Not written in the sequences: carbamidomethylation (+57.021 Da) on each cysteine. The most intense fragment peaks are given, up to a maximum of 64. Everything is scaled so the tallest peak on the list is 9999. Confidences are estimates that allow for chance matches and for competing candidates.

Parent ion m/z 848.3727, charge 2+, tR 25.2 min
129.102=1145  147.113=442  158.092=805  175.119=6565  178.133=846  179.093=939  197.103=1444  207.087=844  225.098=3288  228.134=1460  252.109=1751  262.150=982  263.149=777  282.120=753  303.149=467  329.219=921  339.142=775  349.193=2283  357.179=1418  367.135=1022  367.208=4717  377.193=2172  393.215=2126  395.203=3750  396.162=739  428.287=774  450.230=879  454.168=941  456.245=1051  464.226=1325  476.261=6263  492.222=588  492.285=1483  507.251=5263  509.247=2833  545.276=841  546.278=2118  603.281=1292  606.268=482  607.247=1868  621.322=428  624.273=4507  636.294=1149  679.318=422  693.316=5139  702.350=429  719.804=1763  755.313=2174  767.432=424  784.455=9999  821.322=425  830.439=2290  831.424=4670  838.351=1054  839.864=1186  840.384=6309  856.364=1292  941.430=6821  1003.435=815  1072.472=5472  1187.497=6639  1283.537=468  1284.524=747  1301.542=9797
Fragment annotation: 158.092 = y1-NH3, 175.119 = y1, 197.103 = internal SH-CO, 207.087 = internal SH-H2O, 225.098 = internal SH, 252.109 = internal HN, 262.150 = y2, 282.120 = internal GSH, 339.142 = internal SHN, 367.135 = internal HND, 367.208 = a4, 377.193 = b4-H2O, 395.203 = b4, 396.162 = internal GSHN, 450.230 = y4, 454.168 = internal SHND, 492.222 = b5-NH3, 507.251 = y5, 509.247 = b5, 606.268 = b6-H2O, 607.247 = b6-NH3, 624.273 = b6, 636.294 = y6, 693.316 = y7, 719.804 = y13^2, 755.313 = b7, 838.351 = b8-H2O, 839.864 = parent-NH3^2, 840.384 = y8, 856.364 = b8, 941.430 = y9, 1003.435 = b9, 1072.472 = y10, 1187.497 = y11, 1283.537 = y12-H2O, 1284.524 = y12-NH3, 1301.542 = y12
Ranked matches:
1) LGSHNDMTFGEGTSSR (99%)
PTMs: none | Mass error: -0.6 ppm | From protein: Antigen 43 (flu, P39180) | Position in protein: 924-939 | Order not fixed by the main ion series: L1-S3, T13-S14

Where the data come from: The sample analysed here came from Escherichia coli. Recorded for this sample: run type: fraction series; material: cells; pool: peptides of all growth temperatures (37°C and 42°C); extract: high pH reversed-phase peptide fraction. The proteins were cleaved with trypsin. What were the spectra measured on? Q Exactive.